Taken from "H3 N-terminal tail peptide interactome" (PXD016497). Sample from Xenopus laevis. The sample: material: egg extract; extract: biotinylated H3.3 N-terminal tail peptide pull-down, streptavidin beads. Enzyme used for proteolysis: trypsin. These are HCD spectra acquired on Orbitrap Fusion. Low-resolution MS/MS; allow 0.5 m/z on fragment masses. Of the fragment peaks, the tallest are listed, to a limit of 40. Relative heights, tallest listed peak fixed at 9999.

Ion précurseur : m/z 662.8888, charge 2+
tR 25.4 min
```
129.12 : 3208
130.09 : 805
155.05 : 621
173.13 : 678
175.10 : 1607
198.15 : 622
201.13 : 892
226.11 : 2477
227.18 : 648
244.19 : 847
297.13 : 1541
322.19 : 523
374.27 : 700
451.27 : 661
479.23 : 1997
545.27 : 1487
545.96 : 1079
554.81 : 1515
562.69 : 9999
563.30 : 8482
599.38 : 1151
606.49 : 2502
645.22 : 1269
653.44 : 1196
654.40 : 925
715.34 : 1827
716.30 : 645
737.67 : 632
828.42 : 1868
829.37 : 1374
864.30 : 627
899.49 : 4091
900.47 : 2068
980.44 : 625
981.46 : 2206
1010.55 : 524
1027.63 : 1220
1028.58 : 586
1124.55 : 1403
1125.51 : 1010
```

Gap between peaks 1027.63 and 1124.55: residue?
The gap equals 96.92 and corresponds to proline (P), which has a residue mass of 97.05.

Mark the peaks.
175.10 → y1+
374.27 → y3+
715.34 → y6+
828.42 → y7+
899.49 → y8+
1027.63 → y9+
1124.55 → y10+
562.69 → y10++
606.49 → y11++
201.13 → b2+
1010.55 → y9-NH3+
479.23 → b5-H2O+
173.13 → a2+
716.30 → y6+ M+1
900.47 → y8+ M+1
1028.58 → y9+ M+1
1125.51 → y10+ M+1

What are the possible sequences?
LSPQALNNIAKR
Confidence: near certain, 99%

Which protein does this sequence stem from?
EF-hand domain-containing protein (XELAEV_18032951mg, A0A974CIN3), residues 218 to 229; the same sequence is also encoded elsewhere (other genes: 2).

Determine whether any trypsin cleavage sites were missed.
Yes, 1: after K11.

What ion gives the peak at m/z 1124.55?
The ion at m/z 1124.55 is y10+, corresponding to the last 10 residues (PQALNNIAKR), charge 1+.

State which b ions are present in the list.
b2.